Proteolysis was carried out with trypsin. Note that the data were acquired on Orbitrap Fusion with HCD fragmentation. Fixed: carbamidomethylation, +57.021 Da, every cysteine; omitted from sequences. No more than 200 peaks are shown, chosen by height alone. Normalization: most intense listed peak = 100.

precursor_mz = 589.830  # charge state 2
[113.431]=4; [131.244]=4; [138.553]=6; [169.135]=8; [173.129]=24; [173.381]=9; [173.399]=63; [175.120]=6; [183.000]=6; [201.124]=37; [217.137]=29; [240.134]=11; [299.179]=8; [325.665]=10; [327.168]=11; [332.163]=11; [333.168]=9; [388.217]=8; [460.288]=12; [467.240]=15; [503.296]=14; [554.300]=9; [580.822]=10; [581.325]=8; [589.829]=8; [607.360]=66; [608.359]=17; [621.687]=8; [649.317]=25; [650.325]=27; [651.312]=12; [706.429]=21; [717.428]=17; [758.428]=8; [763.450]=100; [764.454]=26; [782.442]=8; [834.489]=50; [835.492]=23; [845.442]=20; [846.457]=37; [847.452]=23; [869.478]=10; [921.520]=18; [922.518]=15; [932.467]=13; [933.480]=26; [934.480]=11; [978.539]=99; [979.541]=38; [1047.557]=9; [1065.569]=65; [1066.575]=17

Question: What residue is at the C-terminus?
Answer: The residue is arginine (R).

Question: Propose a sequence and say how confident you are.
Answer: LSGSAGVFTAIR
Confidence in the match: 99%

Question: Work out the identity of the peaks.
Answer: 175.12 (y1), 460.29 (y4), 607.36 (y5), 706.43 (y6), 763.45 (y7), 834.49 (y8), 921.52 (y9), 978.54 (y10), 1065.57 (y11), 201.12 (b2), 1047.56 (y11-H2O), 240.13 (b3-H2O), 327.17 (b4-H2O), 554.30 (b7-H2O), 173.13 (a2), 580.82 (parent-H2O 2+), 589.83 (parent 2+), 581.33 (parent-H2O 2+ M+1), 608.36 (y5 M+1), 764.45 (y7 M+1), 835.49 (y8 M+1), 922.52 (y9 M+1), 979.54 (y10 M+1), 1066.58 (y11 M+1)